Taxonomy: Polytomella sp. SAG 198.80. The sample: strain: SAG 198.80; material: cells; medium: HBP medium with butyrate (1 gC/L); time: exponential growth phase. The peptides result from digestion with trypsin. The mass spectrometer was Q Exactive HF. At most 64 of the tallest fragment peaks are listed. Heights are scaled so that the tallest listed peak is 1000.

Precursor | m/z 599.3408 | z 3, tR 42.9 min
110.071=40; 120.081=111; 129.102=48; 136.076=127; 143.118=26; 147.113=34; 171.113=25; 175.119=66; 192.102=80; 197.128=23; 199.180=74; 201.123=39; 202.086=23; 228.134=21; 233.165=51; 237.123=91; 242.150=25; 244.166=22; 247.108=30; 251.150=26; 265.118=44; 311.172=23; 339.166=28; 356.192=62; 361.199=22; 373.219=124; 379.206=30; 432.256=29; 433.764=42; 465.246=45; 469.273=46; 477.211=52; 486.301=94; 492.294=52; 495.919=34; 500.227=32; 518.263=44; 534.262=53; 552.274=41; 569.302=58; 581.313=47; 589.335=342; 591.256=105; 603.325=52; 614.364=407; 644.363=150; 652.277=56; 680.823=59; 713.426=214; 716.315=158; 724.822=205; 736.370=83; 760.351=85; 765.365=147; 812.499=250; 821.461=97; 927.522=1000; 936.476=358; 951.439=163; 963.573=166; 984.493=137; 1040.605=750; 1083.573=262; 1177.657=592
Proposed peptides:
* YTLLQHLDVVQLPTR, firm, 99%
Mods: none | Theoretical neutral mass: 1794.9992 Da | Intensity explained: 63% | Bond coverage: 10 of 14 | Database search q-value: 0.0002 | From protein: CRAL-TRIO domain-containing protein (PPAR00522_LOCUS21386, A0A7S0VKZ0) | Residues: 251-265 | Observed mass: 1795.001 Da | Stretches of unproven order: Y1-T2, L3-Q5, P13-T14
Peak labels: [(927.522, "y8"), (1040.605, "y9"), (1177.657, "y10"), (614.364, "y5"), (589.335, "y10²⁺"), (1083.573, "b9"), (812.499, "y7"), (713.426, "y6"), (644.363, "y11-H2O²⁺"), (136.076, "immonium Y"), (373.219, "y3"), (486.301, "y4"), (237.123, "a2"), (175.119, "y1"), (356.192, "y3-NH3"), (492.294, "internal-LLQH"), (469.273, "y4-NH3"), (465.246, "internal-HLDV"), (265.118, "b2"), (110.071, "immonium H"), (379.206, "internal-LQH"), (247.108, "b2-H2O"), (251.150, "internal-HL"), (242.150, "internal-LQ"), (228.134, "internal-VQ")]